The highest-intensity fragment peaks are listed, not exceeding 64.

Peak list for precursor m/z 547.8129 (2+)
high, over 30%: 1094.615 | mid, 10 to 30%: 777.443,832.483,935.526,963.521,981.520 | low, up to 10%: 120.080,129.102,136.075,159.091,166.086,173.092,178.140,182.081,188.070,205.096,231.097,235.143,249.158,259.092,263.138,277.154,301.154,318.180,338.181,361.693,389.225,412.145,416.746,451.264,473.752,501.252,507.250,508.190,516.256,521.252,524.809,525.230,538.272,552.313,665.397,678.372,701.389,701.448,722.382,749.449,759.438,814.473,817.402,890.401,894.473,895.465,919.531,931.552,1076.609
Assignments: y2 +WL = 318.180, y5 +RKV = 701.448, y6 +M = 832.483, y6^2+ = 416.746, y7 +V = 931.552, b2 +YV = 263.138, b5 +MRK = 678.372, b6 +V = 777.443, b6^2+ = 389.225, b7 +W = 963.521, b6-H2O = 759.438, b7-NH3^2+ = 473.752, a2 = 235.143, a6 = 749.449, a7 = 935.526, prec = 1094.615, imm(Y) = 136.075, imm(W) = 159.091
Proposed peptide: YVMRKVWL (very high)
Error: +0.5 ppm
Backbone bonds with an ion: 6 of 7
Protein's organism: Homo sapiens
Measured neutral mass: 1093.611 Da
Residues the ladder does not order: R4-K5

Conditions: Organism of origin: Homo sapiens. Cells lysed, HLA-I complexes immunoprecipitated with W6/32, peptides acid-eluted, RP-HPLC fractionated (odd/even pools without beta2-microglobulin), label-free LC-MS/MS on Orbitrap Fusion Lumos with de novo sequencing. Sample details: strain: C8166; material: T cell line cells; treatment: HIV-1 IIIB infection; extract: HLA class I-bound peptides (W6/32 immunoprecipitation). The analysis was done without digesting the sample with a protease. Instrument used: Orbitrap Fusion Lumos.